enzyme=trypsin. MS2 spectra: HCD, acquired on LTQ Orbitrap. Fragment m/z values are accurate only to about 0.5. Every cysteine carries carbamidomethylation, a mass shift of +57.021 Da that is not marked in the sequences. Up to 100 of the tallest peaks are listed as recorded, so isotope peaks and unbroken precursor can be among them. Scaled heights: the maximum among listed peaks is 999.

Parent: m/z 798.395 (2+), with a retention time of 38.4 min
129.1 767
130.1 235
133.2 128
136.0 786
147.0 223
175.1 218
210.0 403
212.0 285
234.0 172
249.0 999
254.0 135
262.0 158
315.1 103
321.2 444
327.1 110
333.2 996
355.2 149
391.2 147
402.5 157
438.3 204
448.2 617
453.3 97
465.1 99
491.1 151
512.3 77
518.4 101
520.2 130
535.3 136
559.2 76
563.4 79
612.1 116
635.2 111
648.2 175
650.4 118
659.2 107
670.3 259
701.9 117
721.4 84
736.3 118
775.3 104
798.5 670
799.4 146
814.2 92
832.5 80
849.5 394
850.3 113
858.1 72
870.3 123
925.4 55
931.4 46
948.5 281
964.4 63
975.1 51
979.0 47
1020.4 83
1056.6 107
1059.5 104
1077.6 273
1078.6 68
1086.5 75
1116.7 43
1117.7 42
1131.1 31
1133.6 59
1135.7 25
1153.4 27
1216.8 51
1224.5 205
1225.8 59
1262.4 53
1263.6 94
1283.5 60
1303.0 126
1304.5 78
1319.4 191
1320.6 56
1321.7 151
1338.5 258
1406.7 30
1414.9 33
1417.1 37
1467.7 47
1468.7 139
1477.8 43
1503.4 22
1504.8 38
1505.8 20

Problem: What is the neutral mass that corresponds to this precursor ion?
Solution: Neutral mass = 2 × (m/z − 1.00728) = 1594.775 Da.

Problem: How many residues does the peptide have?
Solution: Length: 13 residues.

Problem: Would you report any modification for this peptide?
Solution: No reportable modification.

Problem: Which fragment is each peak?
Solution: 175.1 (y1), 315.1 (y3-H2O), 333.2 (y3), 355.2 (b3-NH3), 448.2 (y4), 491.1 (a4), 559.2 (y5-NH3), 648.2 (b5), 736.3 (y6), 849.5 (y7), 850.3 (y7 isotope), 931.4 (y8-NH3), 948.5 (y8), 1020.4 (b8), 1059.5 (y9-H2O), 1077.6 (y9), 1078.6 (y9 isotope), 1224.5 (y10), 1263.6 (b10), 1321.7 (y11-NH3), 1338.5 (y11), 1467.7 (y12)

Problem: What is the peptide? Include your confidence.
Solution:
* KENFEVLCKDGTR 99%

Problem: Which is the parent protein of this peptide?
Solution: Serotransferrin (TF, Q29443, Bos taurus), residues 582 to 594.